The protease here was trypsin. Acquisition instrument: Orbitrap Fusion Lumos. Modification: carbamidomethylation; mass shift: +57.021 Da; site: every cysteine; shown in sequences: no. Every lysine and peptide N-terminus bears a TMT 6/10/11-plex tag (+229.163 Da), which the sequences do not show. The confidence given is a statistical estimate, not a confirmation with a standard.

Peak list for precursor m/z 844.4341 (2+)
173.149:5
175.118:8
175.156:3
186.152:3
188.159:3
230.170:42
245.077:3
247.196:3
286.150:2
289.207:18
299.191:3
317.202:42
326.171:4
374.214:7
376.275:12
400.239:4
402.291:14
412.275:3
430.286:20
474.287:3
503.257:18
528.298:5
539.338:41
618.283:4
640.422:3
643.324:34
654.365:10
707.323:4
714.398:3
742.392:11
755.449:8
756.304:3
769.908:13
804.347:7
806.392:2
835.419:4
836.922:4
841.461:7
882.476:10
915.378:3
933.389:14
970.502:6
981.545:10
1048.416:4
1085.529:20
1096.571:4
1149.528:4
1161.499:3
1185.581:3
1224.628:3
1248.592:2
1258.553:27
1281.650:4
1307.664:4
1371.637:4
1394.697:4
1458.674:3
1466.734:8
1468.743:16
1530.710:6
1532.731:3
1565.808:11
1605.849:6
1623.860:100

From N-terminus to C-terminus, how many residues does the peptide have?
It contains 10 residues.

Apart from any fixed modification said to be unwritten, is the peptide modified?
Yes. Mods: oxidation on M2.

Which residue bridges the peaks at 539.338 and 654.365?
Measured gap 115.027 versus residue mass 115.027: a match to aspartate (D).

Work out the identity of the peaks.
317.20 (b1) | 230.17 (cleaved tag) | 539.34 (y2) | 643.32 (b4-CH4SO) | 1085.53 (b8-CH4SO) | 289.21 (a1) | 376.28 (y1) | 742.39 (b5-CH4SO) | 981.55 (y6) | 882.48 (y5) | 654.37 (y3) | 841.46 (b6-CH4SO) | 970.50 (b7-CH4SO) | 528.30 (b3-CH4SO) | 1096.57 (y7) | 400.24 (b2-CH4SO) | 707.32 (b4) | 1149.53 (b8) | 1307.66 (y9-CH4SO) | 1224.63 (y8) | 1248.59 (b9-CH4SO) | 806.39 (b5)

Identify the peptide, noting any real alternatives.
SM(+15.99)QDVVEDYK (secure)

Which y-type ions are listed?
y1, y2, y3, y5, y6, y7 and y8.

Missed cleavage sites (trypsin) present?
Zero missed sites.

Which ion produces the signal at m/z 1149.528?
m/z 1149.528 is identified as b8, representing the first 8 residues (SMQDVVED), charge 1+.